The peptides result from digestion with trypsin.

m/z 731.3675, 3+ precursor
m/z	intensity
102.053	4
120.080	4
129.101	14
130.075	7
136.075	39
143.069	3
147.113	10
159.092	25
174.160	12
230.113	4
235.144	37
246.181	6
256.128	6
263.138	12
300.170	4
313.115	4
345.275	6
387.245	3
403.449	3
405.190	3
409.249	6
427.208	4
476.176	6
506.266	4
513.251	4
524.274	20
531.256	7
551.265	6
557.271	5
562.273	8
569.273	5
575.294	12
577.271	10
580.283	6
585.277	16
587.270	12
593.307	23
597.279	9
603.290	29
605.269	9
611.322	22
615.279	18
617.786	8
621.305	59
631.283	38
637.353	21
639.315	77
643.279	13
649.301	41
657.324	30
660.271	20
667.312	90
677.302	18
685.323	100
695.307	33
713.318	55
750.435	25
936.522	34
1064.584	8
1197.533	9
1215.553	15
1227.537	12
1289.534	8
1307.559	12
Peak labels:
136.075 → imm Y
235.144 → a2
936.522 → y7
750.435 → y6
159.092 → imm W
637.353 → y5
524.274 → y4
129.101 → y1-H2O
263.138 → b2
147.113 → y1
1064.584 → y8
409.249 → y3
246.181 → y2
506.266 → y4-H2O
Sequence: YVYNDTVTATQWLIDYVK [0.99]
Mods: none
Formula: C103H150N22O31
Monoisotopic mass: 2191.0837 Da
Share of listed intensity explained: 22%
Precursor neutral mass: 2191.081 Da